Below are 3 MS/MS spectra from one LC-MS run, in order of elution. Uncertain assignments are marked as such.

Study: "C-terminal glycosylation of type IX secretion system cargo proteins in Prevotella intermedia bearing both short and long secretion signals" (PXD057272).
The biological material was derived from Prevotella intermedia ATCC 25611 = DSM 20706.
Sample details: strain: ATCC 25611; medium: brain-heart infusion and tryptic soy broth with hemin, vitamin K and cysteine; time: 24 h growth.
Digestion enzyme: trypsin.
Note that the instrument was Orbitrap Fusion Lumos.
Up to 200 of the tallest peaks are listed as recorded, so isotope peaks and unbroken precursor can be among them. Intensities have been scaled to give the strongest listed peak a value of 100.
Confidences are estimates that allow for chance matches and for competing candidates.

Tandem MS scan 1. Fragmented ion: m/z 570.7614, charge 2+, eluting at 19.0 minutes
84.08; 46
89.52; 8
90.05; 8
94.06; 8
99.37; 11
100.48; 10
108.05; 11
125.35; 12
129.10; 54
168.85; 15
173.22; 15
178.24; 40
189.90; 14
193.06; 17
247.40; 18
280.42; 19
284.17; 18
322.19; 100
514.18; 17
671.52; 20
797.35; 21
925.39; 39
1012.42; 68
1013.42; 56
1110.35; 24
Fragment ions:
  322.19 y2 +FR
  925.39 y7
  1012.42 y8 +S
  84.08 immonium K-NH3
  1013.42 y8+i
Sequence: KSETEEDFR - 90%
Modifications: none
Backbone bonds with an ion: 3 of 8
Residues whose order the peaks leave open: E3-D7, F8-R9

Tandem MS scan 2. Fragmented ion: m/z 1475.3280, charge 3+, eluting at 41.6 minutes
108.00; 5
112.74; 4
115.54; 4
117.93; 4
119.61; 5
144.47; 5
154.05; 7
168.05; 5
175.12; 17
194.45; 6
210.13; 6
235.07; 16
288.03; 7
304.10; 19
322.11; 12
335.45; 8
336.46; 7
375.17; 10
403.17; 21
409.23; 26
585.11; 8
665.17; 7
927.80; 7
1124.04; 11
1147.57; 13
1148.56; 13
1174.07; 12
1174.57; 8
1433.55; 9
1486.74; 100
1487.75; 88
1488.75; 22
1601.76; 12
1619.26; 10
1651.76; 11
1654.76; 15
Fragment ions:
  175.12 y1 +R
  409.23 y3 +PH
  1147.57 y10
  1486.74 y13 +PEL
  1601.76 y14 +D
  1174.07 y20(2+)
  235.07 b2 +SM(+15.99)
  322.11 b3 +S
  304.10 b3-H2O
  403.17 b4-H2O
  1148.56 y10+i
  1174.57 y20(2+)+i
  1487.75 y13+i
  1488.75 y13+2i
Sequence: SM(+15.99)SVNSGTSSVAGSNWM(+15.99)FNTTYRNPNDPELGFSAYNVPHR - 60%

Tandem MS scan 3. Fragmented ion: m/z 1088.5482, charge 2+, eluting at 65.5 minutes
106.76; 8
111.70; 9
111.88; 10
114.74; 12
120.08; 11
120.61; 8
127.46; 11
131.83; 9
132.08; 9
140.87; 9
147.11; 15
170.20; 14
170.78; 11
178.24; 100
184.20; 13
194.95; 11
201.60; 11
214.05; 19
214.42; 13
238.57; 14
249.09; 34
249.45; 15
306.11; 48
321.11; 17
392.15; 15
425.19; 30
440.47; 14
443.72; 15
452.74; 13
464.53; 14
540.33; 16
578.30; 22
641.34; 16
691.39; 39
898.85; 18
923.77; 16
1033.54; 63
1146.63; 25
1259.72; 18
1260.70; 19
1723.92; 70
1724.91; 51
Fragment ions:
  691.39 y6
  1033.54 y9 +VQD
  1146.63 y10 +I
  1259.72 y11 +L
  1723.92 y15
  249.09 b2 +TM(+15.99)
  306.11 b3 +G
  578.30 internal PGYFL
  120.08 immonium F
  1724.91 y15+i
Sequence: TM(+15.99)GFPGYFLIVQDFINAAR - 90%
Modifications: oxidation on M2
Backbone bonds with an ion: 7 of 18
Residues whose order the peaks leave open: T1-M2, P5-F8, V11-D13, F14-R19